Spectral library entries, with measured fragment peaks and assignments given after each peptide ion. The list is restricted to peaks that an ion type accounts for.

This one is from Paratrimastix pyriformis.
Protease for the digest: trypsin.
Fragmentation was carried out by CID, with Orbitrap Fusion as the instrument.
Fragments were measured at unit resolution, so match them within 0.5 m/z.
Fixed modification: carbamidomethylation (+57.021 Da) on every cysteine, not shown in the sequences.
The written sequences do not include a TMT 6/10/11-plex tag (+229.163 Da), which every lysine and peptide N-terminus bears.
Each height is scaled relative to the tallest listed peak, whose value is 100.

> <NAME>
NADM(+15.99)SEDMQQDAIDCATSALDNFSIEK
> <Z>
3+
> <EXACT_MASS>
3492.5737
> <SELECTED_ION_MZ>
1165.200
        M/Z  I(rel) [%]  annotation
===================================
      376.3       24.91          y1
      487.4       12.80       y2-18
      505.2       68.64          y2
      506.3       13.21     y2 iso1
      618.4       26.24          y3
      619.4       12.83     y3 iso1
      677.0       17.36      y10^2+
      705.4       98.30          y4
      706.2       15.20     y4 iso1
      791.4       30.86      b12^2+
      843.2       12.53      y13^2+
      848.0       42.98      b13^2+
      852.3       18.85          y5
      893.4       13.11          b6
      966.5       42.77          y6
     1008.4       16.57          b7
     1071.8       58.58      b17^2+
     1081.6      100.00          y7
     1082.5       45.22     y7 iso1
     1106.2       34.74   b18-18^2+
     1139.5       36.57          b8
     1141.7       17.89   b19-18^2+
     1194.8       74.20          y8
     1195.9       38.02     y8 iso1
     1265.9       46.35          y9
     1266.8       13.26     y9 iso1
     1267.6       39.30          b9
     1268.7       20.80     b9 iso1
     1321.8       14.20      b22^2+
     1352.7       30.10         y10
     1353.8       20.50    y10 iso1
     1510.7       21.28         b11
     1581.6       26.19         b12
     1582.6       18.91    b12 iso1
     1694.8       71.37         b13
     1696.0       44.83    b13 iso1
     1800.0       21.51         y14
     1809.9       25.71         b14
P(correct): 0.98

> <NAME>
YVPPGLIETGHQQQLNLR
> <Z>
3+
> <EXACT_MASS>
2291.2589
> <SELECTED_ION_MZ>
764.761
        M/Z  I(rel) [%]  annotation
===================================
      393.3       35.15          b1
      492.3       75.00          b2
      518.8       43.40       y8^2+
      597.7       41.24      y10^2+
      697.4       42.77      b11^2+
      719.1       54.94      y12^2+
      743.4       39.18          b5
      856.4       88.70          b6
      857.6       48.67     b6 iso1
      889.6       28.92      b14^2+
      899.6       90.37          y7
      900.9      100.00      y16^2+
      946.3       32.02      b15^2+
     1036.6       46.01          y8
     1093.5       30.15          y9
     1098.6       28.38          b8
     1194.7       38.87         y10
P(correct): 0.99

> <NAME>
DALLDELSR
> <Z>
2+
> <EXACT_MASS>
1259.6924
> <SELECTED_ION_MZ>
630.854
        M/Z  I(rel) [%]  annotation
===================================
      345.3       11.98          b1
      375.3       13.02          y3
      416.3        8.63          b2
      504.2       70.90          y4
      505.2       11.90     y4 iso1
      529.3       15.94          b3
      601.2       16.35       y5-18
      614.5        7.82          a4
      619.1       77.78          y5
      620.2       13.02     y5 iso1
      621.8       68.02 precursor-18^2+
      642.3        9.41          b4
      757.6      100.00          b5
      886.4       27.56          b6
      916.5       18.37          y8
      999.5        9.55          b7
     1086.6       10.37          b8
P(correct): 0.99

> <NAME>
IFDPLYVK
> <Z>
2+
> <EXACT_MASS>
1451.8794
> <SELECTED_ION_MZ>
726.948
        M/Z  I(rel) [%]  annotation
===================================
      315.4        3.37          a1
      343.4        8.14          b1
      376.4       10.27          y1
      475.3        7.31          y2
      490.3        5.87          b2
      605.4      100.00          b3
      638.4        6.95          y3
      718.0        2.35 precursor-18^2+
      815.5        3.52          b5
      848.7       99.32          y5
      945.6        1.04       y6-18
      963.6        5.93          y6
      978.5        5.24          b6
     1077.8        4.97          b7
     1110.9       12.78          y7
P(correct): 0.99